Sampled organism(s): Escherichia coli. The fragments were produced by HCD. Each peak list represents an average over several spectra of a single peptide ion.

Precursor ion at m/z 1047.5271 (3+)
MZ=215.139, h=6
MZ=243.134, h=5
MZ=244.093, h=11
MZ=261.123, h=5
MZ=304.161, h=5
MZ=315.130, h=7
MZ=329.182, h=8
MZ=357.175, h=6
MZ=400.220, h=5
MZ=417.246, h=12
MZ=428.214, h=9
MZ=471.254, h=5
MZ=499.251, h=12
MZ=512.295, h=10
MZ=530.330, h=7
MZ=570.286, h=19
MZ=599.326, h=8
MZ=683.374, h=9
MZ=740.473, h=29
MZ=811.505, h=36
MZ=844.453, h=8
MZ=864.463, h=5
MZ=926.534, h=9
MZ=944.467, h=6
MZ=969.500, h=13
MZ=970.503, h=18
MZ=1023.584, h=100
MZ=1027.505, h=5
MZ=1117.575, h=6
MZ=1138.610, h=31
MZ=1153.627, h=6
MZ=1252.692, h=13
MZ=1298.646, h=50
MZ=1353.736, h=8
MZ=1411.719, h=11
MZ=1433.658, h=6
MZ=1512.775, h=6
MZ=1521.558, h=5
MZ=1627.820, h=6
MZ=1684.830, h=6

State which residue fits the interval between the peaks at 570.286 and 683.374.
They sit 113.088 apart, and that matches leucine or isoleucine (L/I) (residue mass 113.084).

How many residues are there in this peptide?
It contains 30 residues.

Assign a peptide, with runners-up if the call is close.
AGDIAAAIGLK[+58.0055]DVTTGDTLC[+58.0055]DPDAPIILER
Estimated confidence: confident, 99%

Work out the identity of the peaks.
215.139 (internal-TL), 243.134 (internal-LE), 244.093 (b3), 304.161 (y2), 329.182 (a4), 357.175 (b4), 400.220 (y3-NH3), 417.246 (y3), 428.214 (b5), 471.254 (a6), 499.251 (b6), 512.295 (y9(2+)), 530.330 (y4), 570.286 (b7), 683.374 (b8), 740.473 (y6), 811.505 (y7), 926.534 (y8), 1023.584 (y9), 1138.610 (y10), 1627.820 (b17)